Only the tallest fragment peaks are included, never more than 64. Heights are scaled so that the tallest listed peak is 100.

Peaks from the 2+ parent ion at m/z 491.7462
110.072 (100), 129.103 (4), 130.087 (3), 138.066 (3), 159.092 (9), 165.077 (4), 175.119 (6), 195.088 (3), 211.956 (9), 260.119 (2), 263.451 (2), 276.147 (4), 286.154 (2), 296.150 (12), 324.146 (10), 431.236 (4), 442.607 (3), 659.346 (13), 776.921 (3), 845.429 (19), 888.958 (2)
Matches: {"HWVEQGAR": "99%"}
Modifications: none
Formula: C43H63N15O12
Calculated mass: 981.4781 Da
Explained intensity: 81%
Backbone bonds with an ion: 4 of 7
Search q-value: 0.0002
Protein's organism: Cupriavidus necator
Precursor neutral mass: 981.478 Da
Identified fragments:
m/z 110.072: imm(H)
m/z 159.092: imm(W)
m/z 175.119: y1
m/z 286.154: y3-NH3
m/z 296.150: a2
m/z 324.146: b2
m/z 431.236: y4
m/z 659.346: y6
m/z 845.429: y7

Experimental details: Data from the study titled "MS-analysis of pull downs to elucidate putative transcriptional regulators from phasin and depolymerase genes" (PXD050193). The sample was prepared from Cupriavidus necator H16. Recorded for this sample: strain: Re2058/pCB113 (derived from H16); material: promoter pull-down eluate from crude protein extract; medium: mineral salts medium with canola oil and urea; treatment: promoter DNA pull-down. Cleaved with trypsin. Instrument for these spectra: Q Exactive HF. These are deconvoluted peaks, so an ion of higher charge, the precursor included, can appear at its 1+ m/z.